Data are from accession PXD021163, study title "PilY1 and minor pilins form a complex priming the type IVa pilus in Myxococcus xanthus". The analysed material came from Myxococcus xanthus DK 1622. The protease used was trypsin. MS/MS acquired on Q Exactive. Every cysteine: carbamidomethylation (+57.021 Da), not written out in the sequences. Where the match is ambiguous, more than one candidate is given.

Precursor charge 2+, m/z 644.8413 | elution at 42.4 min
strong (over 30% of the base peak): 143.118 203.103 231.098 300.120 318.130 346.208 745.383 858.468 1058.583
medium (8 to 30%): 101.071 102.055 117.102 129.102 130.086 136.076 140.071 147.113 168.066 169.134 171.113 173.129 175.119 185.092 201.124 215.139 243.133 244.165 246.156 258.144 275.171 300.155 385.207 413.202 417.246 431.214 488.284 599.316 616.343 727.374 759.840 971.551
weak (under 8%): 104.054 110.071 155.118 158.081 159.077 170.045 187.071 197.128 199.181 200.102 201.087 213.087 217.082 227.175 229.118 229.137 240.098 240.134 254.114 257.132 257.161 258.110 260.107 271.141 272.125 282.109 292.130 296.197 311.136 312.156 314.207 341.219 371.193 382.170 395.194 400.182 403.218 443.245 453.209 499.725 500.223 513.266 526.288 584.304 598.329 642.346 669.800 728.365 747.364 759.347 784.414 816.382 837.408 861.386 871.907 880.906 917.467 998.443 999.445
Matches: {"TESLLEQAAAQK": "confident, 99%"}
PTMs: none; Formula: C54H93N15O21; Matched intensity: 67%; Bond coverage: 10 of 11; Neutral mass: 1287.668 Da; Stretches of unproven order: T1-E2
Fragment ions: y1 = 147.11; y2 = 275.17; y3 = 346.21; y4 = 417.25; y5 = 488.28; y6 = 616.34; y7 = 745.38; y8 = 858.47; y9 = 971.55; y10 = 1058.58; b2 = 231.10; b3 = 318.13; b4 = 431.21; y1-H2O = 129.10; y1-NH3 = 130.09; y2-H2O = 257.16; y2-NH3 = 258.14; y6-NH3 = 599.32; y7-H2O = 727.37; b2-H2O = 213.09; b3-H2O = 300.12; b4-H2O = 413.20; b5-H2O = 526.29; a2 = 203.10; a4 = 403.22; internal SL-CO = 173.13; internal LL-CO = 199.18; internal QA = 200.10; internal SL = 201.12; internal LE-CO = 215.14; internal ES = 217.08; internal LL = 227.18; internal EQ-H2O = 240.10; internal LE = 243.13; internal EQ = 258.11; internal QAA = 271.14; internal SLL-H2O = 296.20; internal SLL = 314.21; internal LEQ = 371.19; internal EQAA = 400.18; imm Q = 101.07; imm E = 102.06